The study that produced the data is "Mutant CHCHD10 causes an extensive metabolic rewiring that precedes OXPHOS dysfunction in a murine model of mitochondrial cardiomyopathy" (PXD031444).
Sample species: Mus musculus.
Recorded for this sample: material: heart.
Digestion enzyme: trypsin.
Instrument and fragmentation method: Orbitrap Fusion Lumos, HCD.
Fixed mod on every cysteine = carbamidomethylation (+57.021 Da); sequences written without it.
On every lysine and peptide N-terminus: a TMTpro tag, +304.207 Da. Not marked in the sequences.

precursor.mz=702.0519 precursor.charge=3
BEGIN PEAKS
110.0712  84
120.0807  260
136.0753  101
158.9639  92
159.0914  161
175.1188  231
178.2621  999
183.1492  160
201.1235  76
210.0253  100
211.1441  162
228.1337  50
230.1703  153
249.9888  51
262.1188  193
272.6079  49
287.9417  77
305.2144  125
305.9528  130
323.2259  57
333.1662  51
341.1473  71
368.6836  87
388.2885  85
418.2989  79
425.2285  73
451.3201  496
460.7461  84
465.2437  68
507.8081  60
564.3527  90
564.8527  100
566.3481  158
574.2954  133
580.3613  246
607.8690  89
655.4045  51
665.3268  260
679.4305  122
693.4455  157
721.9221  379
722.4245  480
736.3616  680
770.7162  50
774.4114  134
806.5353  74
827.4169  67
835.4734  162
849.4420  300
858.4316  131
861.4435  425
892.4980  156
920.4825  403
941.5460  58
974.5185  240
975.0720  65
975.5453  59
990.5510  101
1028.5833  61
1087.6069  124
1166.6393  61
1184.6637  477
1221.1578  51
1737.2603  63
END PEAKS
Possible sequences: {"CAEALAPLLSSLNVADR": "99%"}
Mods: only the fixed ones | Chemical formula: C84[13C]7H155N23[15N]2O29S | Precursor mass error: +0.9 ppm | Bonds covered: 11 of 16 | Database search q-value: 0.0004 | Protein match: Serine/threonine-protein phosphatase 6 regulatory ankyrin repeat subunit C (Ankrd52, Q8BTI7) | Protein positions: 122-138 | Residues the ladder does not order: A2-E3, S11-L12, N13-D16
Peak assignments:
BEGIN PEAKS
110.0712  84 ?
120.0807  260 ?
136.0753  101 ?
158.9639  92 ?
159.0914  161 ?
175.1188  231 y1
178.2621  999 ?
183.1492  160 ?
201.1235  76 ?
210.0253  100 ?
211.1441  162 ?
228.1337  50 ?
230.1703  153 ?
249.9888  51 ?
262.1188  193 ?
272.6079  49 ?
287.9417  77 ?
305.2144  125 tag ion
305.9528  130 ?
323.2259  57 ?
333.1662  51 ?
341.1473  71 ?
368.6836  87 ?
388.2885  85 ?
418.2989  79 ?
425.2285  73 ?
451.3201  496 ?
460.7461  84 ?
465.2437  68 b1
507.8081  60 ?
564.3527  90 ?
564.8527  100 ?
566.3481  158 ?
574.2954  133 y5
580.3613  246 ?
607.8690  89 ?
655.4045  51 ?
665.3268  260 b3
679.4305  122 ?
693.4455  157 ?
721.9221  379 ?
722.4245  480 ?
736.3616  680 b4
770.7162  50 ?
774.4114  134 y7
806.5353  74 ?
827.4169  67 ?
835.4734  162 ?
849.4420  300 b5
858.4316  131 ?
861.4435  425 y8
892.4980  156 ?
920.4825  403 b6
941.5460  58 ?
974.5185  240 y9
975.0720  65 ?
975.5453  59 ?
990.5510  101 ?
1028.5833  61 ?
1087.6069  124 y10
1166.6393  61 y11-H2O
1184.6637  477 y11
1221.1578  51 ?
1737.2603  63 ?
END PEAKS